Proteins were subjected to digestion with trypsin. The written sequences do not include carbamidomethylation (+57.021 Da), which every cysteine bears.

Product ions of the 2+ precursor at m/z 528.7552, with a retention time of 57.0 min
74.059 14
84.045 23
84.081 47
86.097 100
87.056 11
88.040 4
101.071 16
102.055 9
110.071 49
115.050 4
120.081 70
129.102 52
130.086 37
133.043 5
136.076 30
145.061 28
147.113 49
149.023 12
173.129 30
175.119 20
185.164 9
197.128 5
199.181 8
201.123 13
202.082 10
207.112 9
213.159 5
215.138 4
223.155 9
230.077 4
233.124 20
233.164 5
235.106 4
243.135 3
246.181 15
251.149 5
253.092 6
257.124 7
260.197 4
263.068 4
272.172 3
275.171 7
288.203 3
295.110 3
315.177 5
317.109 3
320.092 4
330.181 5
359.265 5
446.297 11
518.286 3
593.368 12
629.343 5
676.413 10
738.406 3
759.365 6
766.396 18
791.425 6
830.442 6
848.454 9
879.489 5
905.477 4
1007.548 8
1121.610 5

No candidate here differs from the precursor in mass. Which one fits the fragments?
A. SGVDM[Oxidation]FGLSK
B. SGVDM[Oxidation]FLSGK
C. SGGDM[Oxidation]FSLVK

Option: C; peptide: SGGDM[Oxidation]FSLVK. Number of matched b and y ions: 2 for A, 2 for B and 8 for C.

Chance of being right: 0.99
Ions assigned: 147.113 is y1, 246.181 is y2, 359.265 is y3, 446.297 is y4, 593.368 is y5, 145.061 is b2, 202.082 is b3, 317.109 is b4, 129.102 is y1-H2O, 130.086 is y1-NH3, 791.425 is y7-CH4SO, 848.454 is y8-CH4SO, 905.477 is y9-CH4SO, 230.077 is internal-GGD, 320.092 is internal-GDM[Oxidation], 84.081 is imm(K-NH3), 86.097 is imm(L/I), 88.040 is imm(D), 120.081 is imm(F)